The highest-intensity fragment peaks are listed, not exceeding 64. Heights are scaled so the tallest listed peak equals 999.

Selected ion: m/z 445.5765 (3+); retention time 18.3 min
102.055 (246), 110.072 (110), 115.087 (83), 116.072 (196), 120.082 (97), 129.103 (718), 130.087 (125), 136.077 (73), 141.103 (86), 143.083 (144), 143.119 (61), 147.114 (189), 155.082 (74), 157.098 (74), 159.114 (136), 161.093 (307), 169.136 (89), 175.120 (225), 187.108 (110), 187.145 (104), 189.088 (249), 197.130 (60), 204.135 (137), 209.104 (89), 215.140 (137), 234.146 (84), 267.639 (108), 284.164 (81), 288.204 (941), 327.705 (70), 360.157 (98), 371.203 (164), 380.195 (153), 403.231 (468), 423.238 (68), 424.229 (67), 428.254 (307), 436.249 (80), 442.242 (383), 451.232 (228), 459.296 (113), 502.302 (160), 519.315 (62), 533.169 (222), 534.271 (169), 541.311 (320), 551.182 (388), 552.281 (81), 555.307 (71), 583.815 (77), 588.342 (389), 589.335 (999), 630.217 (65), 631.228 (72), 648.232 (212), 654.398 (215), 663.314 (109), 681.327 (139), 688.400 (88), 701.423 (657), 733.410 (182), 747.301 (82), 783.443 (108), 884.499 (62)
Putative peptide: PAGPGATELVAHSK
Conf.: secure, 99%
Next best: none close
Formula: C58H95N17O19
Theoretical neutral mass: 1333.6990 Da
Precursor mass error: +6.5 ppm
Backbone bonds with an ion: 11 of 13
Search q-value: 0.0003
Protein: DUF2867 domain-containing protein (C3Y92_16105, A0A4P6HR32)
Protein positions: 438-451
Specificity: one end was not made by the enzyme
Peak assignments: 102.06 is immonium E; 110.07 is immonium H; 129.10 is y1-H2O; 130.09 is y1-NH3; 141.10 is a2; 147.11 is y1; 234.15 is y2; 327.71 is y6(2+); 371.20 is y3; 380.20 is b5; 423.24 is a6; 424.23 is y4-H2O; 442.24 is y4; 451.23 is b6; 534.27 is b7-H2O; 541.31 is y5; 552.28 is b7; 555.31 is y11(2+); 583.82 is y12(2+); 654.40 is y6; 663.31 is b8-H2O; 681.33 is b8; 783.44 is y7; 884.50 is y8

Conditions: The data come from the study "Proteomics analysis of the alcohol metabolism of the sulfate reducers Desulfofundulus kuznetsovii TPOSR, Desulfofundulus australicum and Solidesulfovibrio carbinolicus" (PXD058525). The proteins had been digested by trypsin. MS2 spectra: HCD, acquired on Orbitrap Exploris 480.